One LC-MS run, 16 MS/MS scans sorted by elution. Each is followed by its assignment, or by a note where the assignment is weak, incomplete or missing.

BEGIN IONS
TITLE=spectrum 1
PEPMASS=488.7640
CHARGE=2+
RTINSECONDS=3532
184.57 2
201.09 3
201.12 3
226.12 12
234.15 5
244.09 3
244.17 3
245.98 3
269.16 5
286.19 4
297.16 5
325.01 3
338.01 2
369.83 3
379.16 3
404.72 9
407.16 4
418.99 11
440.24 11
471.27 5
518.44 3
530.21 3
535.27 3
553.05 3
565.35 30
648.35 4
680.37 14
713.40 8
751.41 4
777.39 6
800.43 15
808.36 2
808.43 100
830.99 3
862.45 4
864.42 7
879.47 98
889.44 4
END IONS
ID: PAGADYVKR
Confidence: near certain
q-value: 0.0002
Residues whose order the peaks leave open: Y6-R9
Fragment matches: 226.12 [b(3)]; 244.09 [internal GAD]; 269.16 [a(4)]; 286.19 [y(2)-NH3]; 297.16 [b(4)]; 404.72 [y(7)^2]; 407.16 [internal GADY]; 440.24 [y(8)^2]; 565.35 [y(4)]; 680.37 [y(5)]; 751.41 [y(6)]; 808.43 [y(7)]; 862.45 [y(8)-NH3]; 879.47 [y(8)]

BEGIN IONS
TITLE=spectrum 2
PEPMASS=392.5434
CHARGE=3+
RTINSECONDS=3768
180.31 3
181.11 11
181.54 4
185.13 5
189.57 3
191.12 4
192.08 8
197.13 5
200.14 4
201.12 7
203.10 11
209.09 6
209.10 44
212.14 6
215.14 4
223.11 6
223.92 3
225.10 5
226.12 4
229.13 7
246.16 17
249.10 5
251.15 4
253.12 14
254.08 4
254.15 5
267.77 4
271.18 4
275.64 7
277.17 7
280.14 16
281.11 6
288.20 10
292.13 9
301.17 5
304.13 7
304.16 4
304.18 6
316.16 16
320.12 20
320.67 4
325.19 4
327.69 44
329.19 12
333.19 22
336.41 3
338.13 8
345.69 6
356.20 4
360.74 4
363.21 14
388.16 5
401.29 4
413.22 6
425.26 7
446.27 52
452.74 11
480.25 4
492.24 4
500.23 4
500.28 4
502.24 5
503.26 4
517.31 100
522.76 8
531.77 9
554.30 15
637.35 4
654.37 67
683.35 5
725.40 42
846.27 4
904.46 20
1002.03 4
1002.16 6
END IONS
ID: none found

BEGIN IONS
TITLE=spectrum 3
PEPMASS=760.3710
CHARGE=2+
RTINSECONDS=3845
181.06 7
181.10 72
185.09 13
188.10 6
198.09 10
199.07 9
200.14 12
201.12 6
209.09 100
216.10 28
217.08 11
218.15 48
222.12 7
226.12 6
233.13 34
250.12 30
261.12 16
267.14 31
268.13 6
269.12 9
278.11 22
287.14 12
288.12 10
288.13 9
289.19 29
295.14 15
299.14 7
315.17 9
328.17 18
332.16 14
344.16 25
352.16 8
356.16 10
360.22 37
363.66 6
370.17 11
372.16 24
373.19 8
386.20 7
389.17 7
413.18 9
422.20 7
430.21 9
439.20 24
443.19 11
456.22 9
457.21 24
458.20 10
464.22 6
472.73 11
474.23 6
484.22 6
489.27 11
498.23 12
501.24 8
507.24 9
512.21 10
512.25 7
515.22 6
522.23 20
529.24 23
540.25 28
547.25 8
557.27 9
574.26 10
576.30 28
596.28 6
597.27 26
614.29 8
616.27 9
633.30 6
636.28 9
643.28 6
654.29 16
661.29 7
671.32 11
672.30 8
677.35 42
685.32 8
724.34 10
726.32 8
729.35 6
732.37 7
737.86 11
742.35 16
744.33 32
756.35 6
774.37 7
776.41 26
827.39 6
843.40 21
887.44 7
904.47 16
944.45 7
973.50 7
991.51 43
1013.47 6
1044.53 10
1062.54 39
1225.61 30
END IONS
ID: NT(-18.01)PYASQVTSEAAAK
Confidence: toss-up
Fragment matches: 181.06 [b(2)-NH3]; 198.09 [b(2)]; 200.14 [y(2)-H2O]; 201.12 [y(2)-NH3]; 218.15 [y(2)]; 267.14 [a(3)]; 269.12 [internal ASQ-H2O]; 278.11 [b(3)-NH3]; 287.14 [internal ASQ]; 288.12 [internal SEA]; 289.19 [y(3)]; 295.14 [b(3)]; 315.17 [internal SQV]; 332.16 [internal PYA]; 344.16 [internal T(-18.01)PY]; 360.22 [y(4)]; 386.20 [internal ASQV]; 389.17 [internal TSEA]; 430.21 [a(4)]; 458.20 [b(4)]; 489.27 [y(5)]; 501.24 [a(5)]; 512.21 [b(5)-NH3]; 529.24 [b(5)]; 547.25 [internal PYASQ]; 576.30 [y(6)]; 616.27 [b(6)]; 677.35 [y(7)]; 726.32 [b(7)-H2O]; 744.33 [b(7)]; 776.41 [y(8)]; 843.40 [b(8)]; 887.44 [y(9)-NH3]; 904.47 [y(9)]; 944.45 [b(9)]; 973.50 [y(10)-H2O]; 991.51 [y(10)]; 1013.47 [b(10)-H2O]; 1044.53 [y(11)-H2O]; 1062.54 [y(11)]; 1225.61 [y(12)]

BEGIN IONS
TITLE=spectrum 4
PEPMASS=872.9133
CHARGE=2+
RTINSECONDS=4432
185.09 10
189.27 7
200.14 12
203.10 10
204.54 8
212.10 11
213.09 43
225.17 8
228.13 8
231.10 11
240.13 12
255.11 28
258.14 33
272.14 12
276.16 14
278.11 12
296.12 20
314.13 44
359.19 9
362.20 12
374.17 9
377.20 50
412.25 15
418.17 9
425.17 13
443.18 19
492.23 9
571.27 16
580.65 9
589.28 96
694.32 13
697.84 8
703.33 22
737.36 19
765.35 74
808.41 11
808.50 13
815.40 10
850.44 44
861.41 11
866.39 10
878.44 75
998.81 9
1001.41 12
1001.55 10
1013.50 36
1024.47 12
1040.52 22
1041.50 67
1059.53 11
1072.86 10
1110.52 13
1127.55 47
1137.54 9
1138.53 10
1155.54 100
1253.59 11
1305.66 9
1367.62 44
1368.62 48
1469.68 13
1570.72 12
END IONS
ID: DRYTASAIYNPDTEK isolated at M+1
Confidence: near certain
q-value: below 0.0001
Residues whose order the peaks leave open: D1-R2, Y3-A5, E14-K15
Fragment matches: 185.09 [internal PD-CO]; 203.10 [internal TE-CO]; 212.10 [internal NP]; 213.09 [internal PD]; 231.10 [internal TE]; 255.11 [b(2)-NH3]; 258.14 [y(2)-H2O]; 272.14 [b(2)]; 276.16 [y(2)]; 278.11 [internal YN]; 296.12 [internal PDT-H2O]; 314.13 [internal PDT]; 359.19 [y(3)-H2O]; 374.17 [b(7)-H2O^2]; 377.20 [y(3)]; 418.17 [b(3)-NH3]; 443.18 [internal PDTE]; 492.23 [y(4)]; 571.27 [y(5)-H2O]; 589.28 [y(5)]; 694.32 [b(6)]; 703.33 [y(6)]; 737.36 [a(7)]; 765.35 [b(7)]; 850.44 [a(8)]; 861.41 [b(8)-NH3]; 866.39 [y(7)]; 878.44 [b(8)]; 1013.50 [a(9)]; 1024.47 [b(9)-NH3]; 1041.50 [b(9)]; 1127.55 [a(10)]; 1137.54 [y(10)]; 1155.54 [b(10)]; 1367.62 [b(12)]; 1368.62 [b(12) 13C]

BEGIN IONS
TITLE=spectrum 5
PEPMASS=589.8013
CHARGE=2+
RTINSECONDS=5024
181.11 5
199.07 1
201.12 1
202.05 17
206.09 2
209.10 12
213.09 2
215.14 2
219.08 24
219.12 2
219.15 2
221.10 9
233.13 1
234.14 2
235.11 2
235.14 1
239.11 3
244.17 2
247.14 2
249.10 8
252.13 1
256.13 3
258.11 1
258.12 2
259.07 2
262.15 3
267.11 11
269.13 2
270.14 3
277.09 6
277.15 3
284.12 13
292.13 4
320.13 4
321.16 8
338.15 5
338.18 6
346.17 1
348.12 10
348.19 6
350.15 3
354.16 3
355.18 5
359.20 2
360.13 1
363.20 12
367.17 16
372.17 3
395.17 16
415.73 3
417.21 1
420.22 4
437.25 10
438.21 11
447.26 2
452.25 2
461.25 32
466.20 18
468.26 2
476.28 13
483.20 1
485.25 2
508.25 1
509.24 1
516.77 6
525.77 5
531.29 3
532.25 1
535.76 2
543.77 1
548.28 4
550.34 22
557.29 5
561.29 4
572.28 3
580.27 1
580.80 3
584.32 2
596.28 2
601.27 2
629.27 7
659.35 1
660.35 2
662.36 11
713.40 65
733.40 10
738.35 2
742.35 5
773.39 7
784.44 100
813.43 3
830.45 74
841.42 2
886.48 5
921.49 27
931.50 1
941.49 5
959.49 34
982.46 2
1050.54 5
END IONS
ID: GAEHAYIVYR
Confidence: near certain
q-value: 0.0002
Residues whose order the peaks leave open: Y9-R10
Fragment matches: 181.11 [internal HA-CO]; 209.10 [internal HA]; 235.11 [internal AY]; 239.11 [internal EH-CO]; 249.10 [internal EH-H2O]; 258.11 [b(3)]; 267.11 [internal EH]; 277.15 [internal YI]; 320.13 [internal AEH-H2O]; 321.16 [y(2)-NH3]; 338.15 [internal AEH]; 338.18 [y(2)]; 348.19 [internal AYI]; 367.17 [a(4)]; 372.17 [internal HAY]; 395.17 [b(4)]; 420.22 [y(3)-NH3]; 437.25 [y(3)]; 438.21 [a(5)]; 447.26 [internal AYIV]; 461.25 [y(7)^2]; 466.20 [b(5)]; 485.25 [internal HAYI]; 516.77 [y(8)-H2O^2]; 525.77 [y(8)^2]; 550.34 [y(4)]; 561.29 [y(9)^2]; 580.80 [precursor-H2O^2]; 601.27 [a(6)]; 629.27 [b(6)]; 713.40 [y(5)]; 742.35 [b(7)]; 784.44 [y(6)]; 813.43 [a(8)]; 841.42 [b(8)]; 921.49 [y(7)]; 1050.54 [y(8)]

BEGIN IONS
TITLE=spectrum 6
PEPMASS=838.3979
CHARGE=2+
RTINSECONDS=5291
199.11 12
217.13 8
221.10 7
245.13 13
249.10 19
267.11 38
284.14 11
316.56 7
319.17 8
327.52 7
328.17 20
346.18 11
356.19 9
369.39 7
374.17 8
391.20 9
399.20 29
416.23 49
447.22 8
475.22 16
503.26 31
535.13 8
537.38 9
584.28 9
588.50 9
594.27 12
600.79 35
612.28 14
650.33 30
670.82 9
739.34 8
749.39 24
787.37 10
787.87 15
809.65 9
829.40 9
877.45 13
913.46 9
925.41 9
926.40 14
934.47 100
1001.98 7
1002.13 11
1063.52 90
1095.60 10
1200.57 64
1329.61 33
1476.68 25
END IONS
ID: TPFEHEGQVFSPGSR isolated at M+1
Confidence: near certain
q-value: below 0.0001
Residues whose order the peaks leave open: G13-R15
Fragment matches: 199.11 [b(2)]; 217.13 [internal PF-CO]; 245.13 [internal PF]; 249.10 [internal EH-H2O]; 267.11 [internal EH]; 319.17 [y(3)]; 328.17 [b(3)-H2O]; 346.18 [b(3)]; 374.17 [internal PFE]; 399.20 [y(4)-NH3]; 416.23 [y(4)]; 447.22 [a(4)]; 475.22 [b(4)]; 503.26 [y(5)]; 584.28 [a(5)]; 594.27 [b(5)-H2O]; 600.79 [y(11)^2]; 612.28 [b(5)]; 650.33 [y(6)]; 749.39 [y(7)]; 787.37 [y(14)^2]; 787.87 [y(14)^2 13C]; 877.45 [y(8)]; 926.40 [b(8)]; 934.47 [y(9)]; 1063.52 [y(10)]; 1200.57 [y(11)]; 1329.61 [y(12)]; 1476.68 [y(13)]

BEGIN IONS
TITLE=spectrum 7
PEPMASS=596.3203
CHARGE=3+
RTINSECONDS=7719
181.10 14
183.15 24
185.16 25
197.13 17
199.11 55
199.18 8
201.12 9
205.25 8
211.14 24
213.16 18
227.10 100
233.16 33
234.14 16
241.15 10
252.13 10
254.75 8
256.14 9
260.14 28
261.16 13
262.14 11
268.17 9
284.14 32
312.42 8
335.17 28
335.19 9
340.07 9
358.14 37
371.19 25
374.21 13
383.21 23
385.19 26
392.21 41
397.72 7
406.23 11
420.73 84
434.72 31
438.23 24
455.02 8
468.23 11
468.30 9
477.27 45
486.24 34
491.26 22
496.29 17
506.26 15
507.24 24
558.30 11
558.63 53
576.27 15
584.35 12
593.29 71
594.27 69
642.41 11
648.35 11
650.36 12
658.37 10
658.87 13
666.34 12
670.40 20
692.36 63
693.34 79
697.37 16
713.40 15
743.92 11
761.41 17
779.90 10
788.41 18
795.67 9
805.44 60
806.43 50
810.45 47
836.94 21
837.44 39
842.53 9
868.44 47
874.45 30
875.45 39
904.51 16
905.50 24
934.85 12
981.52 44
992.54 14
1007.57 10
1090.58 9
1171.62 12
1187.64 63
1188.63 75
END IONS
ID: IPEMKPWVIVSN(+0.98)GTSK
Confidence: very likely
Could also be: IPEMKPWVIVSNGTSK isolated at M+1 - long shot
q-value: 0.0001
Residues whose order the peaks leave open: E3-M4, P6-W7, S15-K16
Fragment matches for the first candidate: 183.15 [a(2)]; 211.14 [b(2)]; 234.14 [y(2)]; 335.19 [y(3)]; 358.14 [internal PEM]; 374.21 [y(4)-H2O]; 383.21 [internal PWV]; 392.21 [y(4)]; 486.24 [internal PEMK]; 491.26 [b(8)^2]; 496.29 [internal PWVI]; 507.24 [y(5)]; 558.63 [y(15)^3]; 576.27 [y(6)-H2O]; 594.27 [y(6)]; 650.36 [y(12)-NH3^2]; 658.87 [y(12)^2]; 693.34 [y(7)]; 779.90 [y(14)-H2O^2]; 788.41 [y(8)-H2O]; 806.43 [y(8)]; 837.44 [y(15)^2]; 905.50 [y(9)]; 981.52 [b(8)]; 1171.62 [y(11)-NH3]; 1188.63 [y(11)]

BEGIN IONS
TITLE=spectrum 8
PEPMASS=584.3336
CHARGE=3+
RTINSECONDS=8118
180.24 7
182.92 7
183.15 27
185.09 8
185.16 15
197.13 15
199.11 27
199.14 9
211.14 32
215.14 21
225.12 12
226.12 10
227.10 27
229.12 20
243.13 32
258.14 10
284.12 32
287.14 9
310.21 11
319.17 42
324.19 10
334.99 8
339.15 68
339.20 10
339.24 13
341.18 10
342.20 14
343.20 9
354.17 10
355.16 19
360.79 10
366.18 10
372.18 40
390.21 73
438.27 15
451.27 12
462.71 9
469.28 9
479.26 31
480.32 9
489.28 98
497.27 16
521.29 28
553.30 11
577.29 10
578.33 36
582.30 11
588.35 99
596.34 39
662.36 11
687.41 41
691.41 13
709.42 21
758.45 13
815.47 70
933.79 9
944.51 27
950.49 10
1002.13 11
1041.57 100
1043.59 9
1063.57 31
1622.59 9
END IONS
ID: SAAGPLVIPEGAVVVAGSR isolated at M+1
Confidence: near certain
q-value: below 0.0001
Residues whose order the peaks leave open: S1-G4, P5-L6, G17-R19
Fragment matches: 183.15 [internal PL-CO]; 199.11 [internal PE-CO]; 199.14 [internal VV]; 211.14 [internal PL]; 226.12 [internal AGP]; 227.10 [internal PE]; 284.12 [internal PEG]; 287.14 [b(4)]; 310.21 [internal PLV]; 319.17 [y(3)]; 339.20 [internal AGPL]; 355.16 [internal PEGA]; 366.18 [b(5)-H2O]; 390.21 [y(4)]; 479.26 [b(6)-H2O]; 489.28 [y(5)]; 497.27 [b(6)]; 521.29 [y(11)^2]; 578.33 [precursor-NH3^3]; 588.35 [y(6)]; 596.34 [b(7)]; 687.41 [y(7)]; 691.41 [b(8)-H2O]; 709.42 [b(8)]; 758.45 [y(8)]; 815.47 [y(9)]; 944.51 [y(10)]; 1041.57 [y(11)]; 1063.57 [b(12)]

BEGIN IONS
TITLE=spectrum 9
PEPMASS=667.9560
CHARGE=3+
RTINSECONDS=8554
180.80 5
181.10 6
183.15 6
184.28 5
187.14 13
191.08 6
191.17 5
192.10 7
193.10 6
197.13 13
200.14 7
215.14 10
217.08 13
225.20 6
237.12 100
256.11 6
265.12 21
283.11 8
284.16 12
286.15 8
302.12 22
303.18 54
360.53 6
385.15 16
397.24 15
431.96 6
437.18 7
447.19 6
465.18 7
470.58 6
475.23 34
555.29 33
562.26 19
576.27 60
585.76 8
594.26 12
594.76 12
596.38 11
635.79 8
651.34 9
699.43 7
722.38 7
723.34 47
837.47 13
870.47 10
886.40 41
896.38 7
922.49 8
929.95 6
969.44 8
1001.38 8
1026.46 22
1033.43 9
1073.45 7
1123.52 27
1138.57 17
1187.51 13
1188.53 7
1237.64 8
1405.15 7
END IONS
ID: TYWSEFPGM(+15.99)YFTGDGAR isolated at M+1
Confidence: very likely
Could also be: TYWSEFP(+15.99)GMYFTGDGAR isolated at M+1 - long shot
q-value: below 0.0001
Residues whose order the peaks leave open: T1-Y2, W3-F6, P7-G8, G13-D14, G15-R17
Fragment matches for the first candidate: 217.08 [internal SE]; 237.12 [a(2)]; 265.12 [b(2)]; 286.15 [y(3)-NH3]; 302.12 [internal PGM(+15.99)]; 303.18 [y(3)]; 437.18 [internal YWS]; 465.18 [internal PGM(+15.99)Y]; 475.23 [y(5)]; 562.26 [y(11)-CH4SO^2]; 576.27 [y(6)]; 594.26 [y(11)^2]; 594.76 [y(11)^2 13C]; 723.34 [y(7)]; 886.40 [y(8)]; 969.44 [y(9)-CH4SO]; 1026.46 [y(10)-CH4SO]; 1033.43 [y(9)]; 1123.52 [y(11)-CH4SO]; 1187.51 [y(11)]

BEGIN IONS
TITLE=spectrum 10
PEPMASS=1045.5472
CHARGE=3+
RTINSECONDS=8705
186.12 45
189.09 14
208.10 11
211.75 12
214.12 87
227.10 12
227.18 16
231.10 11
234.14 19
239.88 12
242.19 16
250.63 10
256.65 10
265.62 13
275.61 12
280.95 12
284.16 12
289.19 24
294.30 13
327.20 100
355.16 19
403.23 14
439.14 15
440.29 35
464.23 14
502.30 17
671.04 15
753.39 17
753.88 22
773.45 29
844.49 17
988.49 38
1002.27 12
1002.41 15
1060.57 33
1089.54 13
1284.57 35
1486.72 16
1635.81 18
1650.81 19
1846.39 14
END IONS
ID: TSIKPEVVVGNHDELLEALTPEQAVTESK isolated at M+1
Confidence: toss-up
Fragment matches: 189.09 [b(2)]; 234.14 [y(2)]; 284.16 [b(3)-H2O]; 464.23 [y(4)]; 753.39 [b(14)^2]; 753.88 [b(14)^2 13C]; 988.49 [y(9)]; 1089.54 [y(10)]

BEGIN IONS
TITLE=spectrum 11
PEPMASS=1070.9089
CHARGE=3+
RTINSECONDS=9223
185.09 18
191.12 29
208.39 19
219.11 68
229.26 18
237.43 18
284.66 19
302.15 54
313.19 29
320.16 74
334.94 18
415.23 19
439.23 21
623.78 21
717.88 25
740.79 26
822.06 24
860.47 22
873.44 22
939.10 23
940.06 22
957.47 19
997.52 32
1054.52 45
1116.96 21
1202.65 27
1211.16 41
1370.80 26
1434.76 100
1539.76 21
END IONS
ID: AFTIQIDPSKFNLATKPSGPVHEQLETLK isolated at M+1
Confidence: toss-up
Could also be: AFTIQ(+0.98)IDPSKFNLATKPSGPVHEQLETLK - long shot
Fragment matches for the first candidate: 185.09 [internal PS]; 191.12 [a(2)]; 219.11 [b(2)]; 302.15 [b(3)-H2O]; 313.19 [internal PSK]; 320.16 [b(3)]; 415.23 [b(4)-H2O]; 717.88 [y(13)^2]; 860.47 [y(7)]; 997.52 [y(8)]; 1202.65 [y(22)-NH3^2]; 1211.16 [y(22)^2]; 1434.76 [y(13)]

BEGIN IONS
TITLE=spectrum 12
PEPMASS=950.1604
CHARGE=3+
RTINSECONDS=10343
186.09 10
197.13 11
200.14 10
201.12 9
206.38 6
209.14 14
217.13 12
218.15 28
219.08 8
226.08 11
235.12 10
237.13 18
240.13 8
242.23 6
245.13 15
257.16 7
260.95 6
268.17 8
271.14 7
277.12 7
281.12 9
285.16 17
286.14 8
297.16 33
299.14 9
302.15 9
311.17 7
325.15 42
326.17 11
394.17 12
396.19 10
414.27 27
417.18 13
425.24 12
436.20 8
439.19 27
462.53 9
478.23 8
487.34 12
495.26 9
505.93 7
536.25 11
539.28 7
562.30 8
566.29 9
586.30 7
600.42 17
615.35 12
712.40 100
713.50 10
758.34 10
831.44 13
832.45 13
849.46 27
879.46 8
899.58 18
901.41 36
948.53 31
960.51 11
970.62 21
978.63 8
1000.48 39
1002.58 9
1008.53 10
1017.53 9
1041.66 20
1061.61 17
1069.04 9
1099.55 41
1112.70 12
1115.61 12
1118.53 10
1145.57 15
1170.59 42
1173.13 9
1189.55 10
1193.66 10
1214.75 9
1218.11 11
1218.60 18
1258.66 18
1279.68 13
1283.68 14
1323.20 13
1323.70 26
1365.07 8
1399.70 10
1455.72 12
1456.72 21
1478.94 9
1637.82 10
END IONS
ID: AMPGFDVYRPADANETAAAWLLALKR isolated at M+1
Confidence: likely
Could also be: AMPGFDVYRPADAN(+0.98)ETAAAWLLALKR - long shot
Fragment matches for the first candidate: 200.14 [y(3)-NH3^2]; 487.34 [y(4)]; 600.42 [y(5)]; 713.50 [y(6)]; 899.58 [y(7)]; 970.62 [y(8)]; 1041.66 [y(9)]; 1112.70 [y(10)]; 1323.20 [y(24)^2]; 1323.70 [y(24)^2 13C]

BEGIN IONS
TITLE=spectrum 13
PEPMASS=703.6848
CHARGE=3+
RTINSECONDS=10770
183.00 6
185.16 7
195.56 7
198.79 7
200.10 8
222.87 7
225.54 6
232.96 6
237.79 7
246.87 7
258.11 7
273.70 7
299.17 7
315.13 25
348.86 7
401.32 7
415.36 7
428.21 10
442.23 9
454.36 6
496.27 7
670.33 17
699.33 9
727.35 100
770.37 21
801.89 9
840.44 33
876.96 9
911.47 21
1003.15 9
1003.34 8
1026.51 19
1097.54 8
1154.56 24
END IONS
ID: AQDALEAALAGADALGFNFSR isolated at M+1
Confidence: near certain
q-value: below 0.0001
Residues whose order the peaks leave open: A1-Q2, A4-A7, L9-A10, F17-R21
Fragment matches: 200.10 [b(2)]; 258.11 [internal ADA]; 315.13 [b(3)]; 428.21 [internal QDAL]; 670.33 [y(5)]; 699.33 [b(7)]; 727.35 [y(6)]; 770.37 [b(8)]; 840.44 [y(7)]; 911.47 [y(8)]; 1026.51 [y(9)]; 1097.54 [y(10)]; 1154.56 [y(11)]

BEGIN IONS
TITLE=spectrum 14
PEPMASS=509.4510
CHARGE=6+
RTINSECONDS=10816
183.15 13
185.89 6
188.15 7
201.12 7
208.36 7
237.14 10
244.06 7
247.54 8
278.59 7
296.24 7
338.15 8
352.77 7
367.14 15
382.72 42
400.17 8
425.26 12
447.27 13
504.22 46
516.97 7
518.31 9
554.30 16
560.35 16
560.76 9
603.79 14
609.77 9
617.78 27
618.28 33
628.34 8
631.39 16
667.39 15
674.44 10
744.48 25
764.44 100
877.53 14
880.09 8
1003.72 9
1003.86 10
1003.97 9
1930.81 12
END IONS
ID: NDHVAAFHDINPVAPIHVLIIPLEHIR isolated at M+1
Confidence: very likely
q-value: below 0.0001
Residues whose order the peaks leave open: N1-H3, V4-D9, P12-I20, H25-R27
Fragment matches: 237.14 [internal HV]; 367.14 [b(3)]; 382.72 [y(6)^2]; 425.26 [y(3)]; 447.27 [internal PIHV]; 504.22 [b(9)^2]; 554.30 [y(4)]; 560.35 [internal PIHVL]; 560.76 [b(10)^2]; 617.78 [b(11)^2]; 618.28 [b(11)^2 13C]; 667.39 [y(5)]; 764.44 [y(6)]; 877.53 [y(7)]

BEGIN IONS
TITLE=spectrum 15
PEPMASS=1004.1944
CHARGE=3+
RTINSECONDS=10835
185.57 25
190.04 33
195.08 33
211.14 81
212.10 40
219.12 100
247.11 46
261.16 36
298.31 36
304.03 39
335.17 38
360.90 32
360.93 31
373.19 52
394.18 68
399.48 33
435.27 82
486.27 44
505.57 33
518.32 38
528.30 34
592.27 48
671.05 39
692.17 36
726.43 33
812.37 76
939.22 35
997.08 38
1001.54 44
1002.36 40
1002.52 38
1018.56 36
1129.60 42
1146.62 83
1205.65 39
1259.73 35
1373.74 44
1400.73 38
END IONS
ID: NPDFQNNRPVNLNLNIQQNLLDLFR isolated at M+1
Confidence: very likely
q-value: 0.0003
Residues whose order the peaks leave open: N1-P2, D3-L14, Q18-D22, L23-R25
Fragment matches: 195.08 [b(2)-NH3]; 212.10 [b(2)]; 435.27 [y(3)]; 1001.54 [y(8)-NH3]; 1018.56 [y(8)]; 1129.60 [y(9)-NH3]; 1146.62 [y(9)]; 1259.73 [y(10)]; 1373.74 [y(11)]

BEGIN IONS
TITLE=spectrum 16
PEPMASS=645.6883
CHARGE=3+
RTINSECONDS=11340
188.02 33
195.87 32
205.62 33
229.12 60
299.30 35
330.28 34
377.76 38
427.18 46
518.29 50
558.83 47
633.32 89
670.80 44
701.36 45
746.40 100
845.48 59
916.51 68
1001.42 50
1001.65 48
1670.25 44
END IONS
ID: IDYLGLETLAVIDETLR isolated at M+1
Confidence: very likely
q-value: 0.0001
Residues whose order the peaks leave open: I1-D2, Y3-L9, E14-R17
Fragment matches: 229.12 [b(2)]; 518.29 [y(4)]; 633.32 [y(5)]; 746.40 [y(6)]; 845.48 [y(7)]; 916.51 [y(8)]

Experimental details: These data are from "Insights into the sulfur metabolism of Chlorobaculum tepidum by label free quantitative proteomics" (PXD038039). Material from Chlorobaculum tepidum TLS was analysed. The sample: material: whole cell lysate; time: 40 hours post incubation. Proteolysis was carried out with trypsin. MS/MS fragmentation: HCD.